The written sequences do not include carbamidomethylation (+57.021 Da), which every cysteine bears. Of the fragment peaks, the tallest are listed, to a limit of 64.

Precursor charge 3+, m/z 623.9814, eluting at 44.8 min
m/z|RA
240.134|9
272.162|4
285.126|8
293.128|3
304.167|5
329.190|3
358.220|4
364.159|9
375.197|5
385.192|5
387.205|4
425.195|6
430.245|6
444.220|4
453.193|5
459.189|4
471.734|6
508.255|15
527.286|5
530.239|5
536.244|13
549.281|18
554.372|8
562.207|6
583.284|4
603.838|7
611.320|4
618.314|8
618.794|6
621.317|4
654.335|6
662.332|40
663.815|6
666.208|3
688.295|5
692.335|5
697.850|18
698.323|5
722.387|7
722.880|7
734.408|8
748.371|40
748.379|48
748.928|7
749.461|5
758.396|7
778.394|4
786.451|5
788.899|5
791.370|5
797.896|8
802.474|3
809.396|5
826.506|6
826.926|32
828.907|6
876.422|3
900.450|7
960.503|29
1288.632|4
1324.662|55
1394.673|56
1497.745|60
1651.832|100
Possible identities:
- AFGVTAPEHPEIMAMLR | 99%
Formula: C83H132N22O23S2
Error: -2.9 ppm
Share of listed intensity explained: 44%
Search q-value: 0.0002
Interpreted peaks:
- y5+, 621.32
- y6+, 734.41
- y8+, 960.50
- y9++, 549.28
- y11++, 662.33
- y12+, 1394.67
- y12++, 697.85
- y13++, 748.37
- y14++, 797.90
- y15+, 1651.83
- b4+, 375.20
- y14-H2O++, 788.90
- parent-NH3+++, 618.31
- int(VTA), 272.16
- int(FGV), 304.17
- int(PEH), 364.16

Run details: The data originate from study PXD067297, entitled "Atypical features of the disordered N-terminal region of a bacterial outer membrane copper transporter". In terms of species, the sample is from Caulobacter vibrioides NA1000. The sample: strain: NA1000; medium: PYE. The digest was prepared with trypsin. Instrument: timsTOF Pro.